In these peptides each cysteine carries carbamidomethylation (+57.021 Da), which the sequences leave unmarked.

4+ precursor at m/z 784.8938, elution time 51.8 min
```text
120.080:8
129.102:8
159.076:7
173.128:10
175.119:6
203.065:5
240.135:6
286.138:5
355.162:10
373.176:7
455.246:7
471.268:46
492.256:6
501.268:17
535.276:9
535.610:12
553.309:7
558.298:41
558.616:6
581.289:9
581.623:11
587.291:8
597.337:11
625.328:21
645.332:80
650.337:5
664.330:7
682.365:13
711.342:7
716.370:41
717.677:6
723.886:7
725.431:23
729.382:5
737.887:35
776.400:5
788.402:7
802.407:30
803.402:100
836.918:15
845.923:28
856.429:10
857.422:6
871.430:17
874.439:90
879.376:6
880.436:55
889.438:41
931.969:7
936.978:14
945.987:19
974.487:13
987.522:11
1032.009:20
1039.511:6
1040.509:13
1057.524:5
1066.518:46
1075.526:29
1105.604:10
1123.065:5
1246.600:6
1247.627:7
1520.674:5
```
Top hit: RPLTEKPPADSGPQESSLGDSLASASSPAAGR, probability 99%
Mods: none; Chemical formula: C130H214N40O50; Monoisotopic mass: 3135.5432 Da; Precursor mass error: +0.9 ppm; Matched intensity: 82%; Bond coverage: 19 of 31; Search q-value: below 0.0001; Protein's organism: Toxoplasma gondii
Labelled peaks:
m/z 159.076: int. AS
m/z 175.119: y1
m/z 203.065: int. DS
m/z 240.135: int. PAA
m/z 286.138: int. LGD
m/z 355.162: int. PQE
m/z 471.268: y5
m/z 492.256: b14+++
m/z 535.276: b15+++
m/z 535.610: b15+++ M+1
m/z 553.309: b10++
m/z 558.298: y6
m/z 597.337: b5
m/z 625.328: b12++
m/z 645.332: y7
m/z 716.370: y8
m/z 725.431: b6
m/z 729.382: b14-NH3++
m/z 737.887: b14++
m/z 802.407: b15++
m/z 803.402: y9
m/z 836.918: b16-H2O++
m/z 845.923: b16++
m/z 856.429: y10-H2O
m/z 857.422: y10-NH3
m/z 874.439: y10
m/z 880.436: b17-H2O++
m/z 889.438: b17++
m/z 936.978: b18-H2O++
m/z 945.987: b18++
m/z 974.487: b19++
m/z 987.522: y11
m/z 1032.009: b20++
m/z 1057.524: y12-NH3
m/z 1066.518: b21-H2O++
m/z 1075.526: b21++
m/z 1105.604: b10
m/z 1123.065: b22-H2O++
m/z 1246.600: y14

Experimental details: The sample is from Toxoplasma gondii ME49. Sample conditions: strain: ME49; extract: in-gel tryptic digest. Digestion was done with trypsin. The instrument was Orbitrap Eclipse.